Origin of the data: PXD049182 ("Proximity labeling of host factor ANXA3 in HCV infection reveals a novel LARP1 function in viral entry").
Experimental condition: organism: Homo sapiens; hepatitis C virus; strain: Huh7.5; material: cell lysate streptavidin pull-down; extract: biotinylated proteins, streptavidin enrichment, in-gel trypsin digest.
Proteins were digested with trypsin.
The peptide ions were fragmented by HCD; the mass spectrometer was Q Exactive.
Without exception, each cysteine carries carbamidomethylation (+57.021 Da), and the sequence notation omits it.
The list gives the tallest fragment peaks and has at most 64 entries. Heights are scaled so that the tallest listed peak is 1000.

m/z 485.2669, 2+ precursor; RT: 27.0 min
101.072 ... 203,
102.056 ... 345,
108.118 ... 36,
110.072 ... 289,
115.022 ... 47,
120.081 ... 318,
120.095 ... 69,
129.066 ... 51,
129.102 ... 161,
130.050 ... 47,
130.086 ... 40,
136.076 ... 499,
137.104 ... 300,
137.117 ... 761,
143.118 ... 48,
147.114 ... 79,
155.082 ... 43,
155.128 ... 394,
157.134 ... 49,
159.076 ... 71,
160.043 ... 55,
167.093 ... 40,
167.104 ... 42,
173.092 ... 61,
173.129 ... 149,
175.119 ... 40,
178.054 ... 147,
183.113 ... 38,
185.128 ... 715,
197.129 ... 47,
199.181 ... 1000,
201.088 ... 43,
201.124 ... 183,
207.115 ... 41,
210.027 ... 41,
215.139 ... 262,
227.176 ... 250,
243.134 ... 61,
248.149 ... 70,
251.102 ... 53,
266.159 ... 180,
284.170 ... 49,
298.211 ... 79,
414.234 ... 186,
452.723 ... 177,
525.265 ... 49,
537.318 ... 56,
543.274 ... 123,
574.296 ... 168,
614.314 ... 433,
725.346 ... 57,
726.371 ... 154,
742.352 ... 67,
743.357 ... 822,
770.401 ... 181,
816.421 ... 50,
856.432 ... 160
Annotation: 101.072 -> immonium Q, 102.056 -> immonium E, 185.128 -> y1, 199.181 -> a2, 227.176 -> b2, 414.234 -> y3, 525.265 -> y4-H2O, 543.274 -> y4, 614.314 -> y5, 725.346 -> y6-H2O, 743.357 -> y6
Likeliest peptide: LLEAETQR(+10.01)
Assignment confidence: high
Mods: a heavy SILAC label on R8 | Precursor error: +2.7 ppm | Bond coverage: 5 of 7